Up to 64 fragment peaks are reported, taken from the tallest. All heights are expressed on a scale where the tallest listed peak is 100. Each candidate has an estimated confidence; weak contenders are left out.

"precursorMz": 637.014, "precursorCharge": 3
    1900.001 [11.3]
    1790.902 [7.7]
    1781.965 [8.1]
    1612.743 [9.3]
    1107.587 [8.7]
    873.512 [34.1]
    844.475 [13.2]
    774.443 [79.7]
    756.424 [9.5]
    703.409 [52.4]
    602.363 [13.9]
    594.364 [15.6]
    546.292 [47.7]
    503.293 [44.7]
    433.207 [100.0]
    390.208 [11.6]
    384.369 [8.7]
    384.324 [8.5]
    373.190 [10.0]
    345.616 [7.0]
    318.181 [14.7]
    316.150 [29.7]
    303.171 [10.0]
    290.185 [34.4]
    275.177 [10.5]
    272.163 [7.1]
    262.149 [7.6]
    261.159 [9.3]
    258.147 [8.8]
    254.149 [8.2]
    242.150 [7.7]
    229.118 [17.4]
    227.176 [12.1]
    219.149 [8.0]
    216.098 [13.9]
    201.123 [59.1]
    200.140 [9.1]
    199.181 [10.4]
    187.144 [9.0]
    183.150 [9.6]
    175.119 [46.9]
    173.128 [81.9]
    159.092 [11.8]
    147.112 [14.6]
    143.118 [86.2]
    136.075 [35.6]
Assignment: (cam)-LFDIFSQQVATVIQSR (confidence 75%); something else (confidence 25%)
Measured neutral mass: 1908.020 Da
What each peak is: {"a1": 143.118, "TV-CO internal": 173.128, "y1": 175.119, "TV internal": 201.123, "SQ internal": 216.098, "DI internal": 229.118, "IQ internal": 242.150, "IF internal": 261.159, "y2": 262.149, "a2": 290.185, "b2": 318.181, "y3": 390.208, "b3": 433.207, "y4": 503.293, "b4": 546.292, "y5": 602.363, "y6": 703.409, "y7-H2O": 756.424, "y7": 774.443, "y8": 873.512}

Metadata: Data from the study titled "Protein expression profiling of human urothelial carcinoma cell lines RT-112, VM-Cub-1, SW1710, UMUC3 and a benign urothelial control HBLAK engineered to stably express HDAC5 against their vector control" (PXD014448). The biological material was derived from Homo sapiens. Sample conditions: strain: RT-112; material: cultured cells; genotype: empty vector control; health: urothelial carcinoma; medium: DMEM GlutaMAX with 10% fetal calf serum. Digested with trypsin. Instrument: Q Exactive; fragmentation: HCD.